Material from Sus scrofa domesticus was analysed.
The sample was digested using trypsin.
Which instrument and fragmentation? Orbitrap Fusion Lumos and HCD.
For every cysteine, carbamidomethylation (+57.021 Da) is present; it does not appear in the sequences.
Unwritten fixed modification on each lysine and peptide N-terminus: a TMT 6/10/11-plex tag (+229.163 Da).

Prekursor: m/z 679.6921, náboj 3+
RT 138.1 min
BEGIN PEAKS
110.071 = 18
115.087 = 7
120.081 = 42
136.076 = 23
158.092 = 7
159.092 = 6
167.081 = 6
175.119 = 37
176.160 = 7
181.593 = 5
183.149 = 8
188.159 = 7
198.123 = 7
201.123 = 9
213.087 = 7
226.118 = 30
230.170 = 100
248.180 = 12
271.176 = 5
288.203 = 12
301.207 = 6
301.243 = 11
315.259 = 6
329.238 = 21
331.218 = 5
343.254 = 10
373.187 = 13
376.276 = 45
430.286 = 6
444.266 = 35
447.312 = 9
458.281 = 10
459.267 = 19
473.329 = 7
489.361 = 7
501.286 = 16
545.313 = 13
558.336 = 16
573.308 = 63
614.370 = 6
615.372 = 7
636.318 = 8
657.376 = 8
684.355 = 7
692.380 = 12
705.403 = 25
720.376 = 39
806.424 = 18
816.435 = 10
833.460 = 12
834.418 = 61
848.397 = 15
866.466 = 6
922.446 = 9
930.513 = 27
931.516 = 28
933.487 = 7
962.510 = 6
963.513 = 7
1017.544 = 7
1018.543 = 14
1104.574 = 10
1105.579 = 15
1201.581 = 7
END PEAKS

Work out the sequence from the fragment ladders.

The precursor at m/z 679.6921, charge 3+, has a neutral mass of 2036.054 Da.

y ladder from the C-terminus, baseline water + proton = 19.018:
y1 175.119: +156.101 = R
y2 288.203: +113.084 = L/I
y4 459.267: +171.064 = a gap consistent with G + N
y5 558.336: +99.069 = V
y6 705.403: +147.067 = F
y7 833.460: +128.057 = Q
y8 930.513: +97.053 = P
y9 1017.544: +87.031 = S
y10 1104.574: +87.030 = S
From the last y ion to the intact peptide (MH+): 932.49 = residues left unassigned

b ions, from the N-terminus, starting at a proton (1.007):
b1 329.238: +328.231 = V with the terminal +229.16
b2 444.266: +115.028 = D
b3 573.308: +129.042 = E
b4 720.376: +147.068 = F
b5 834.418: +114.042 = N
b6 933.487: +99.069 = V

What the steps support is VDEFNVSSPQFV[171.064]LR; they leave the rest open. Leu and Ile weigh the same, so both are written L.

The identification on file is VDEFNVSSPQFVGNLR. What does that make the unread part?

The gap of 171.064 is GN, calculated 171.064.
Peptide mass: 2036.053 Da (calculated).

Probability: 0.99
Marked peaks: {"intact tag": 230.170, "b3": 573.308, "b5": 834.418, "imm F": 120.081, "b4": 720.376, "y1": 175.119, "b2": 444.266, "internal-PQ": 226.118, "y8 iso1": 931.516, "y8": 930.513, "y6": 705.403, "b1": 329.238, "y4": 459.267, "a5": 806.424, "y5": 558.336, "a3": 545.313, "internal-PQF": 373.187, "a4": 692.380, "y2": 288.203, "y7": 833.460, "a1": 301.243, "y10": 1104.574, "y7-NH3": 816.435, "b6": 933.487, "y1-NH3": 158.092, "y9": 1017.544, "internal-PQ-CO": 198.123, "y2-NH3": 271.176}